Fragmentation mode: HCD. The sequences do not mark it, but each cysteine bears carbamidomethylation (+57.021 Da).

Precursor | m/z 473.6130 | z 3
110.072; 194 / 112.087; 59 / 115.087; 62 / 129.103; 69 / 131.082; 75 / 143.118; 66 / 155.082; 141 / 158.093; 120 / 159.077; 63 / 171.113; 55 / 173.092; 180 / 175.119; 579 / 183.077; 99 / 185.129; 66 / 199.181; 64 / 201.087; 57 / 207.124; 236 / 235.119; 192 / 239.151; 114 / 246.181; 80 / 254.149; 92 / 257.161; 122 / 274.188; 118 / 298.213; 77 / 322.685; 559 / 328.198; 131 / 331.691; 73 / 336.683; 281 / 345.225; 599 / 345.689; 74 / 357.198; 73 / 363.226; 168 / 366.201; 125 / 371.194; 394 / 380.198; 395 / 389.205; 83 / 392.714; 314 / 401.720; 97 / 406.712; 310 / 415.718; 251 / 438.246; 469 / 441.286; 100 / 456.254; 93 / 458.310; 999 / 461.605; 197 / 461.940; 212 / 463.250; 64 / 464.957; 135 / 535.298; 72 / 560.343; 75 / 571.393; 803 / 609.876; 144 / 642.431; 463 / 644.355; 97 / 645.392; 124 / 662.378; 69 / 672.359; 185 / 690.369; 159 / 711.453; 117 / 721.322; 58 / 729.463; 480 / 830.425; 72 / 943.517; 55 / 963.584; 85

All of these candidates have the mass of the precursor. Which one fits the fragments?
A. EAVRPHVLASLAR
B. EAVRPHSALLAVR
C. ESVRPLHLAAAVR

Final answer: B, EAVRPHSALLAVR. Matched b and y ions stand at 10 for A, 16 for B and 4 for C.

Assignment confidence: 0.99
Fragment ions:
m/z 110.072: imm H
m/z 112.087: imm R-NH3
m/z 131.082: SA-CO internal
m/z 143.118: AV-CO internal
m/z 158.093: y1-NH3
m/z 159.077: SA internal
m/z 171.113: AV internal
m/z 173.092: a2
m/z 175.119: y1
m/z 183.077: b2-H2O
m/z 185.129: AL internal
m/z 201.087: b2
m/z 207.124: PH-CO internal
m/z 235.119: PH internal
m/z 257.161: y2-NH3
m/z 274.188: y2
m/z 298.213: ALL internal
m/z 328.198: y3-NH3
m/z 336.683: b6-H2O 2+
m/z 345.225: y3
m/z 345.689: b6 2+
m/z 380.198: b7-H2O 2+
m/z 389.205: b7 2+
m/z 415.718: b8-H2O 2+
m/z 438.246: b4-H2O
m/z 441.286: y4-NH3
m/z 456.254: b4
m/z 458.310: y4
m/z 535.298: b5-H2O
m/z 560.343: y10 2+
m/z 571.393: y5
m/z 609.876: y11 2+
m/z 642.431: y6
m/z 645.392: y12 2+
m/z 662.378: a6
m/z 672.359: b6-H2O
m/z 690.369: b6
m/z 711.453: y7-H2O
m/z 729.463: y7
m/z 830.425: b8-H2O
m/z 943.517: b9-H2O
m/z 963.584: y9